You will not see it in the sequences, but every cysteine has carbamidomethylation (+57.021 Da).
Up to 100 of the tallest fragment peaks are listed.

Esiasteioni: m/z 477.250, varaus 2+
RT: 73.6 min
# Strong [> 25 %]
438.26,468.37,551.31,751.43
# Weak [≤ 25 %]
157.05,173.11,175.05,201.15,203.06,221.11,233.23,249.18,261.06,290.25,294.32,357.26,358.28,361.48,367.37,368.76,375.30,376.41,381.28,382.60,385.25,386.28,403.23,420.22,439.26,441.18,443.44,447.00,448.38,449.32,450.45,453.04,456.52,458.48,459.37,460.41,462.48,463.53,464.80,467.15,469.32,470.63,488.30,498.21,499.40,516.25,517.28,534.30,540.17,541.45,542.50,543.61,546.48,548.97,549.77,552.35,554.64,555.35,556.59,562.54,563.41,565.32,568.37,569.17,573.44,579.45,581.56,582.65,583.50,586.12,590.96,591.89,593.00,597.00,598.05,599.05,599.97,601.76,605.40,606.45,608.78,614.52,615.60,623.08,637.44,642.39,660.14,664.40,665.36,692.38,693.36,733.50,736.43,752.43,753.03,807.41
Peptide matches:
- SDSLIGSFK	99%
Modified residues: none; Elemental formula: C42H68N10O15; Intensity explained: 58%; Backbone bonds with an ion: 6 of 8
Annotation: 175.05 a2, 203.06 b2, 290.25 b3, 294.32 y2, 381.28 y3, 385.25 b4-H2O, 386.28 b4-H2O M+1, 403.23 b4, 438.26 y4, 439.26 y4 M+1, 468.37 precursor-H2O++, 498.21 b5-H2O, 499.40 b5-H2O M+1, 516.25 b5, 517.28 b5 M+1, 534.30 y5-NH3, 551.31 y5, 552.35 y5 M+1, 555.35 b6-H2O, 664.40 y6, 665.36 y6 M+1, 751.43 y7, 752.43 y7 M+1

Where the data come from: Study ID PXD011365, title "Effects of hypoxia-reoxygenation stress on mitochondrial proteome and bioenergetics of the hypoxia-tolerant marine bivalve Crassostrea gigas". The sample was sourced from Magallana gigas. Sample conditions: material: gill mitochondria; extract: phosphoprotein-enriched mitochondrial proteins. The enzyme used for digestion was trypsin. Precursor fragmentation: CID. Fragment m/z values are accurate only to about 0.5.